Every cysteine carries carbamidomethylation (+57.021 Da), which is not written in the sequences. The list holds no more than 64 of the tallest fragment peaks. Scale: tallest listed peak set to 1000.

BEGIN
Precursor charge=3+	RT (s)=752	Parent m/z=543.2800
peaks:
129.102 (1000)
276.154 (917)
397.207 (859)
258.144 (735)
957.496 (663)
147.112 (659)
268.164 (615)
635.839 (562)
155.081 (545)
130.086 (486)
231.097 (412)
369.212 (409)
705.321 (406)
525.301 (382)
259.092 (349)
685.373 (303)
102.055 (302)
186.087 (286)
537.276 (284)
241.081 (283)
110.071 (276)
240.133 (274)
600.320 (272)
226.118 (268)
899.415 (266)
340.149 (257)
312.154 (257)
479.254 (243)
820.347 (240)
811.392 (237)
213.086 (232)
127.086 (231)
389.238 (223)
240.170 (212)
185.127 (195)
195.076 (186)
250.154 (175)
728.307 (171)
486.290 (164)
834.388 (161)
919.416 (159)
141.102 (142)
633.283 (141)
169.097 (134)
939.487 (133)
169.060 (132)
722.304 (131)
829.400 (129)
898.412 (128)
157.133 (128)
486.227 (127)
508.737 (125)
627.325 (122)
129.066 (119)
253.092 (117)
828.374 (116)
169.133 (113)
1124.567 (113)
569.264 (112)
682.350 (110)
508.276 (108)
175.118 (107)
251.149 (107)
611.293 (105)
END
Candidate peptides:
1. EEVANKPDRAEIEK [very strong, 99%]
Molecular formula: C68H114N20O26 | Intensity explained: 50% | Cleavages seen: 7 of 13 | Protein match: Telomerase-binding protein EST1A (SMG6, Q86US8) | Measured neutral mass: 1626.818 Da | Residues whose order the peaks leave open: N5-K6, P7-E11
What each peak is: [(102.055, "a1"), (129.102, "y1-H2O"), (130.086, "y1-NH3"), (147.112, "y1"), (186.087, "int AN"), (213.086, "int PD"), (231.097, "a2"), (241.081, "b2-H2O"), (258.144, "y2-H2O"), (259.092, "b2"), (276.154, "y2"), (340.149, "b3-H2O"), (389.238, "y3"), (479.254, "y8^2+"), (537.276, "prec-H2O^3+"), (569.264, "int PDRAE"), (600.320, "y10^2+"), (611.293, "b11-H2O^2+"), (627.325, "y11-NH3^2+"), (635.839, "y11^2+"), (682.350, "int PDRAEI"), (685.373, "y12^2+"), (939.487, "y8-H2O"), (957.496, "y8")]

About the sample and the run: Sample origin: Homo sapiens. Experimental condition: strain: HEK293; material: cells; extract: total proteome; method: SILAC labelling; fraction: 05. The peptides come from proteins digested with trypsin. Tandem mass spectra were obtained by HCD.